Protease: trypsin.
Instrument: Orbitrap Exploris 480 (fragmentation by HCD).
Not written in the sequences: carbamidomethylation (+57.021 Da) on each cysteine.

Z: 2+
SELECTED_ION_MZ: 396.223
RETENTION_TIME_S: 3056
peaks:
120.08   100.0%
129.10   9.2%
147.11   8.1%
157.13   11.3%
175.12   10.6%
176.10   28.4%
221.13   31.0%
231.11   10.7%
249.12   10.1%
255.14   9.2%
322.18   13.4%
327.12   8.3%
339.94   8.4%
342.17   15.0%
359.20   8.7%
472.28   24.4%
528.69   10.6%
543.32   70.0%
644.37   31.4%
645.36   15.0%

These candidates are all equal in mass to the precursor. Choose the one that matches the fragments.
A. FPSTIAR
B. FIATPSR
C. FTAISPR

Select C (FTAISPR).

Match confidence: near certain
Peak labels:
ion	m/z
y1+	175.12
y3+	359.20
y4+	472.28
y5+	543.32
y6+	644.37
b2+	249.12
y2-NH3+	255.14
y3-NH3+	342.17
b2-H2O+	231.11
a2+	221.13
imm F	120.08